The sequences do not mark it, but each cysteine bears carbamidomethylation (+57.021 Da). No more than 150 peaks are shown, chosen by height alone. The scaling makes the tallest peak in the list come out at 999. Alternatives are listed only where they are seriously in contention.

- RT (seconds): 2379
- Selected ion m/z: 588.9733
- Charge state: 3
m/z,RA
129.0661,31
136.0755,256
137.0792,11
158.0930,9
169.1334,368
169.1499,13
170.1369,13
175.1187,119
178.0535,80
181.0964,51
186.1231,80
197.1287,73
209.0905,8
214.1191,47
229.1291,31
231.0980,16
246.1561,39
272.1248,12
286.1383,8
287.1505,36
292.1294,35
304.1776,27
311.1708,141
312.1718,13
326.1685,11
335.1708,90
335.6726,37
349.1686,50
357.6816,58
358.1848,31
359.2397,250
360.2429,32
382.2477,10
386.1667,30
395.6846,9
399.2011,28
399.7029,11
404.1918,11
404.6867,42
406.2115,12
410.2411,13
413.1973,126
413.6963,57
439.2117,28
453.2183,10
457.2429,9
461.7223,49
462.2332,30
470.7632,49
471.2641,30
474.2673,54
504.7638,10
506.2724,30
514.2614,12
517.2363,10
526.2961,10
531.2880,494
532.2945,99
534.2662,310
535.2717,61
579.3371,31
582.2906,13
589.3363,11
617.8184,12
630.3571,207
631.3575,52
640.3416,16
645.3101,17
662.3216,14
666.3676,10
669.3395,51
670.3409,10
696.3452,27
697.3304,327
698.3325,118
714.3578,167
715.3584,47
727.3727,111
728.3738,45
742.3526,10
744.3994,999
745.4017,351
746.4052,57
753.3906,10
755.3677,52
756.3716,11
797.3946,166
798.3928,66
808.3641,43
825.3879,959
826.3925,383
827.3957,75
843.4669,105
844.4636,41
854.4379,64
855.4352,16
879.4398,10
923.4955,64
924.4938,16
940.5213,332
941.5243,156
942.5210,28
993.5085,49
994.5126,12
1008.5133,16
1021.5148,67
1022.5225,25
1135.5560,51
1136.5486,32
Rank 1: FRTEYQPVNVGDIAR 99%
PTMs: none; Calculated monoisotopic mass: 1763.8955 Da; Precursor mass error: +1.5 ppm; Cleavages seen: 12 of 14; From protein: Large ribosomal subunit protein uL15 (rplO, A0A9R0NRC2); Measured neutral mass: 1763.898 Da; Order not shown by the fragments: F1-R2, T3-E4
Ion assignments: 175.1187 y1 +R | 246.1561 y2 +A | 359.2397 y3 +I | 474.2673 y4 +D | 531.2880 y5 +G | 630.3571 y6 +V | 744.3994 y7 +N | 843.4669 y8 +V | 940.5213 y9 +P | 470.7632 y9^2+ | 304.1776 b2 +FR | 534.2662 b4 +TE | 697.3304 b5 +Y | 349.1686 b5^2+ | 825.3879 b6 +Q | 413.1973 b6^2+ | 461.7223 b7^2+ +P | 1021.5148 b8 +V | 1135.5560 b9 +N | 617.8184 b10^2+ +V | 158.0930 y1-NH3 | 229.1291 y2-NH3 | 457.2429 y4-NH3 | 514.2614 y5-NH3 | 727.3727 y7-NH3 | 923.4955 y9-NH3 | 287.1505 b2-NH3 | 517.2363 b4-NH3 | 808.3641 b6-NH3 | 404.1918 b6-H2O^2+ | 404.6867 b6-NH3^2+ | 506.2724 a4 | 669.3395 a5 | 797.3946 a6 | 993.5085 a8 | 169.1334 PV-CO internal | 186.1231 VN-CO internal | 197.1287 PV internal | 214.1191 VN internal | 231.0980 TE internal | 272.1248 VGD internal | 286.1383 GDI internal | 292.1294 YQ internal | 311.1708 PVN internal | 386.1667 NVGD internal | 410.2411 PVNV internal | 582.2906 PVNVGD internal | 136.0755 immonium Y | 137.0792 immonium Y isotope | 170.1369 PV-CO internal isotope | 312.1718 PVN internal isotope | 360.2429 y3 isotope | 413.6963 b6^2+ isotope | 471.2641 y9^2+ isotope | 532.2945 y5 isotope | 535.2717 b4 isotope | 631.3575 y6 isotope | 670.3409 a5 isotope | 698.3325 b5 isotope | 728.3738 y7-NH3 isotope | 745.4017 y7 isotope | 746.4052 y7 2nd isotope | 798.3928 a6 isotope | 826.3925 b6 isotope | 827.3957 b6 2nd isotope | 844.4636 y8 isotope | 924.4938 y9-NH3 isotope | 941.5243 y9 isotope | 942.5210 y9 2nd isotope | 994.5126 a8 isotope | 1022.5225 b8 isotope

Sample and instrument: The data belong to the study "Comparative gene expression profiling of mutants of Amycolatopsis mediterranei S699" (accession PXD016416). This sample is of Amycolatopsis mediterranei S699 origin. Sample conditions: material: cells. Proteins were subjected to digestion with trypsin. MS used: Q Exactive.